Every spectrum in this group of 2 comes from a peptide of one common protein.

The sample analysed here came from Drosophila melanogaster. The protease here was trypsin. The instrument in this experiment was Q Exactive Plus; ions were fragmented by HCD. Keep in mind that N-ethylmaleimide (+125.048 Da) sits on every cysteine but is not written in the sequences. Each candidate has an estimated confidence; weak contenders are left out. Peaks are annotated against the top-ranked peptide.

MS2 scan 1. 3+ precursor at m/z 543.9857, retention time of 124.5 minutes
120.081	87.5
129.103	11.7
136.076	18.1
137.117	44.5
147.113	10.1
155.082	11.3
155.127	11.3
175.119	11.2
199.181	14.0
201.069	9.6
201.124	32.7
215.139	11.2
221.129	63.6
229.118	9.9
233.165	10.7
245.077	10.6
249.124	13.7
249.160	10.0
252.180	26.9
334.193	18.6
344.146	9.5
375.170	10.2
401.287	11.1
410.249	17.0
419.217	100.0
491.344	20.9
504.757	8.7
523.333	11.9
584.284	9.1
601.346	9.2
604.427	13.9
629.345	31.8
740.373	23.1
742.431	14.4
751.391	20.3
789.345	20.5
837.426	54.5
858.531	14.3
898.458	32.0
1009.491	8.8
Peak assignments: y1 +K[+8.0142] = 155.127, y2 +P = 252.180, y4 +SA = 410.249, y5 +I = 523.333, y6 +C = 751.391, y7 +F = 898.458, b5 = 491.344, b6 +I = 604.427, y1-H2O = 137.117, y8-NH3 = 1009.491, y8-H2O^2 = 504.757, F immonium = 120.081
Call: AK[+8.0142]IGLIQFCISAPK[+8.0142]
Assignment confidence: 99%

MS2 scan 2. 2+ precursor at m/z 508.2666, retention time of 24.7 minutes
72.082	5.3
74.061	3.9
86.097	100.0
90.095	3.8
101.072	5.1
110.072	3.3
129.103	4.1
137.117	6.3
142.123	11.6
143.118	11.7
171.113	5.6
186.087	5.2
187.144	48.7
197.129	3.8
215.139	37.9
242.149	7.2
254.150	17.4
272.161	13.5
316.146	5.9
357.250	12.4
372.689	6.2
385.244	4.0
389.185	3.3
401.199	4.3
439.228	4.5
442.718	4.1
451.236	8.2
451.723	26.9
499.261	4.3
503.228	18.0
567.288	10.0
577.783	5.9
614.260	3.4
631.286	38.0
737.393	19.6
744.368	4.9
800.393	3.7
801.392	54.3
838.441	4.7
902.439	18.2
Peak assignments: y2 +GR[+10.0083] = 242.149, y3 +M[+15.9949] = 389.185, y4 +N = 503.228, y5 +Q = 631.286, y5^2 = 316.146, y6 +I = 744.368, y6^2 = 372.689, y7 +G = 801.392, y7^2 = 401.199, y8 +T = 902.439, y8^2 = 451.723, b2 +IT = 215.139, b3 +G = 272.161, b4 +I = 385.244, y4-CH4SO = 439.228, y5-CH4SO = 567.288, y5-NH3 = 614.260, y7-CH4SO = 737.393, y8-CH4SO = 838.441, y8-H2O^2 = 442.718, b2-H2O = 197.129, b3-H2O = 254.150, a2 = 187.144, a4 = 357.250, p-H2O^2 = 499.261, int. GI-CO = 143.118, int. GI = 171.113, T immonium = 74.061, L/I immonium = 86.097, Q immonium = 101.072
Call: ITGIQNM[+15.9949]GR[+10.0083]
Assignment confidence: 99%

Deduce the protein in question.
T-complex protein 1 subunit delta (CCT4, Q9VK69).

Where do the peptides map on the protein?
AKIGLIQFCISAPK (238-251), ITGIQNMGR (369-377).

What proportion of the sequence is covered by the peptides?
4% coverage, from 23 of 533 residues.